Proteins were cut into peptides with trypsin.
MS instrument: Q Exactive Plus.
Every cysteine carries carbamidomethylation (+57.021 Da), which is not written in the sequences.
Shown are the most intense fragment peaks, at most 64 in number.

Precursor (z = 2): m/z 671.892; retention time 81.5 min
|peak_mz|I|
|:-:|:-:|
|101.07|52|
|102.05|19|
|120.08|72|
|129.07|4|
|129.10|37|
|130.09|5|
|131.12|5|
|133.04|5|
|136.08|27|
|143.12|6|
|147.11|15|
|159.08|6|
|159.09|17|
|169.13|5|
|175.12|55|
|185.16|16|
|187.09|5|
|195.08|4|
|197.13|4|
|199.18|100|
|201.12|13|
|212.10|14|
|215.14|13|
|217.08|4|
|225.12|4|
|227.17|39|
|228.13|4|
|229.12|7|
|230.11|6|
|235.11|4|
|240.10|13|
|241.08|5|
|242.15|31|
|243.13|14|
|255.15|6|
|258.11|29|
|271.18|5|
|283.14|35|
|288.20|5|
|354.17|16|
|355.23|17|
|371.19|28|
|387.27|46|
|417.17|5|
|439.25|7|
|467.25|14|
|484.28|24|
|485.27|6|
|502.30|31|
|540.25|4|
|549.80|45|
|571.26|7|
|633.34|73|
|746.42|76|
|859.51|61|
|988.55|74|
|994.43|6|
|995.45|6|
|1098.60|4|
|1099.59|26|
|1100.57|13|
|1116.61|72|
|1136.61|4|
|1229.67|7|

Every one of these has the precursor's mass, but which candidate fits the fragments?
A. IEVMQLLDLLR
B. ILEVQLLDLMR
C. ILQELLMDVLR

(C)
The b and y ion matches total 4 for A, 4 for B and 12 for C.

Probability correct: 99%
Fragment ions:
a2 199.18
y6 746.42
y8 988.55
y5 633.34
y9 1116.61
y7 859.51
y1 175.12
Q immonium 101.07
y3 387.27
y9-H2O++ 549.80
b2 227.17
internal-LQ 242.15
y4 502.30
internal-QE 258.11
internal-LQE 371.19
b4 484.28
E immonium 102.05
b3 355.23
b4-NH3 467.25
internal-EL 243.13
internal-QE-H2O 240.10
internal-EL-CO 215.14
internal-QE-CO 230.11
y4-NH3 485.27
y2 288.20
y2-NH3 271.18
internal-EL-H2O 225.12
y9-H2O 1098.60